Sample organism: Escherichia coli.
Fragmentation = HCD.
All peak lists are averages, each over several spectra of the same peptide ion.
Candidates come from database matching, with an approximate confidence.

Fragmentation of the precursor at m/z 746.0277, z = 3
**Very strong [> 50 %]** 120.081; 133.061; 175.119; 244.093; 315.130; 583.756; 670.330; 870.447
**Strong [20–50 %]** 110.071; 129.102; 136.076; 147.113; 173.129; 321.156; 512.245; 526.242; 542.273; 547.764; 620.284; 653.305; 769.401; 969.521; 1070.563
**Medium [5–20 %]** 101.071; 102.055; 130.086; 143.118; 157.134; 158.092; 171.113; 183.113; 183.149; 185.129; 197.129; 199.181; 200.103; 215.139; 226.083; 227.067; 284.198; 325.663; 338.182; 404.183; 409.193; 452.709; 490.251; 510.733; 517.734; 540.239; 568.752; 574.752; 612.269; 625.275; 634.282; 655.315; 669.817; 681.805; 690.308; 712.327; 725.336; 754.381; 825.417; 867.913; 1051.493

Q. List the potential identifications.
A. DQAVLIEPFDTVTVQGFYR and a potassium ion in place of a proton (+37.956 Da), position not fixed by the fragments, very high, 99%

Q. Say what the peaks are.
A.
y1 +R: 175.12
y2 +Y: 338.18
y4 +GF: 542.27
y5 +Q: 670.33
y6 +V: 769.40
y7 +T: 870.45
y8 +V: 969.52
y9 +T: 1070.56
b2 +DQ: 244.09
b3 +A: 315.13
b9: 1051.49
y1-NH3: 158.09
y2-NH3: 321.16
y5-NH3: 653.31
b2-H2O: 226.08
b2-NH3: 227.07
internal AV-CO: 143.12
internal AV: 171.11
internal QA: 200.10
internal AVL: 284.20
immonium Q: 101.07
immonium F: 120.08
immonium Y: 136.08

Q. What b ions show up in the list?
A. b2, b3 and b9.

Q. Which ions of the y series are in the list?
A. y1, y2, y4, y5, y6, y7, y8 and y9.

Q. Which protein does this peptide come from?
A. Protein YdgH (ydgH, P76177), residues 113 to 131.